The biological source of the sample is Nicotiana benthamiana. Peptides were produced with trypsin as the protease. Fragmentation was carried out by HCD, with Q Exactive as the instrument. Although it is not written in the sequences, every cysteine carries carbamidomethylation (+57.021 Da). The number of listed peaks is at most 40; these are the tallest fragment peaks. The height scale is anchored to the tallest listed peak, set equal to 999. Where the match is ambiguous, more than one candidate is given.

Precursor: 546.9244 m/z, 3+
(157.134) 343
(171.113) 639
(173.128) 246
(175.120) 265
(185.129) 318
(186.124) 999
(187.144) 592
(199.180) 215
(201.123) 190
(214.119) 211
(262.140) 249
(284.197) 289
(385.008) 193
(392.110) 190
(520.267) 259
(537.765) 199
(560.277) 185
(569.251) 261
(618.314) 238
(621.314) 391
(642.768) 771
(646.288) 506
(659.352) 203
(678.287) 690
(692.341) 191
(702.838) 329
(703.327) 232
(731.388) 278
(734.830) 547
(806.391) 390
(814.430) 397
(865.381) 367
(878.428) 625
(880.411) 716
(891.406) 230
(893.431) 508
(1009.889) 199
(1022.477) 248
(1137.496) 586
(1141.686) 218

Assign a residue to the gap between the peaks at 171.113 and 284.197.
A difference of 113.084 is observed; it matches leucine or isoleucine (L/I), residue mass 113.084.

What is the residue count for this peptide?
15 residues in total.

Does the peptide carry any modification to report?
Yes. Modification(s): oxidation on M5.

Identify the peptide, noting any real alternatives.
* GILAM(+15.99)DESNATCGKR	confident

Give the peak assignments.
157.134 internal LA-CO
171.113 b2
175.120 y1
185.129 internal LA
186.124 internal GK
284.197 b3
392.110 internal M(+15.99)DE
520.267 y4
569.251 y10(2+)
621.314 y5
642.768 y11(2+)
646.288 y12-CH4SO(2+)
678.287 y12(2+)
734.830 y13(2+)
806.391 y7
893.431 y8
1022.477 y9
1137.496 y10